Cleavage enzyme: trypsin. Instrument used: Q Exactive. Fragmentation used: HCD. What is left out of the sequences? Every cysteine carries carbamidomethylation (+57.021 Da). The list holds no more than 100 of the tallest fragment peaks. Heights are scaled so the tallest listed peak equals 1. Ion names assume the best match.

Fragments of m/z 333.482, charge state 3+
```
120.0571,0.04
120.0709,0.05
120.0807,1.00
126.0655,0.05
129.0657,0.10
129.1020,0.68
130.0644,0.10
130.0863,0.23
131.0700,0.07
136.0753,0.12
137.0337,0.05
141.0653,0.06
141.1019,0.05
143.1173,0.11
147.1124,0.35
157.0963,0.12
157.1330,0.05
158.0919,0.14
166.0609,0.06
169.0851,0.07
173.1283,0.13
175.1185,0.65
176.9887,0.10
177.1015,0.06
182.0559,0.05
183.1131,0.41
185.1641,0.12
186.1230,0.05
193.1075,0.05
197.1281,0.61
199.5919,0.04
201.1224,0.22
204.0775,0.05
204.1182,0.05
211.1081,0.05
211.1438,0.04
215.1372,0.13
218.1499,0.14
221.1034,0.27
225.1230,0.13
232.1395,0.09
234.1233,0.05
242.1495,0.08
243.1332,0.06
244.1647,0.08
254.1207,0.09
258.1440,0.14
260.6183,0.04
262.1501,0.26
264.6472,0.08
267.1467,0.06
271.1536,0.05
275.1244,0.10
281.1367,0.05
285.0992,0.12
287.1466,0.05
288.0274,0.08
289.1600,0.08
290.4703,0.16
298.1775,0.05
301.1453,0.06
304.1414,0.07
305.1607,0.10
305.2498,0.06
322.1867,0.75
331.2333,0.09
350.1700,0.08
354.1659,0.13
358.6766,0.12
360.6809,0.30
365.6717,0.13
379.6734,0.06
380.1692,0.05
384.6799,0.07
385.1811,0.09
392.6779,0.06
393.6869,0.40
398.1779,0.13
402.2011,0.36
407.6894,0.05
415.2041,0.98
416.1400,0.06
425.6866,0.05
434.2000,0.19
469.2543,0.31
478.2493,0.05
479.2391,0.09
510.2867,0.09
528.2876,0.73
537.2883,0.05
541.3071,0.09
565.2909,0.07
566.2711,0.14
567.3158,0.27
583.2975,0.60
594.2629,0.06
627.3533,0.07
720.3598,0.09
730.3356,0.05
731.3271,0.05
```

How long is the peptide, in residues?
Residue count: 7.

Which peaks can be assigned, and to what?
imm F (120.0807), y(1)-NH3+ (158.0919), y(1)+ (175.1185), y(2)-NH3+ (305.1607), y(2)+ (322.1867), y(5)++ (360.6809), y(6)-CH4SO++ (402.2011), b(3)+ (416.1400), y(6)-NH3++ (425.6866), y(6)++ (434.2000), y(3)+ (469.2543), y(4)-H2O+ (565.2909), y(4)-NH3+ (566.2711), y(4)+ (583.2975), y(5)+ (720.3598)

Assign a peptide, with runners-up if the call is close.
  MM(ox)HNFFR: 85%
  M(ox)MHNFFR: 15%

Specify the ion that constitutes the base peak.
At m/z 120.0807: imm F, corresponding to the immonium ion of phenylalanine.

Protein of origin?
NAD(P)H-quinone oxidoreductase subunit H, chloroplastic (ndhH, P56753), residues 153 to 159.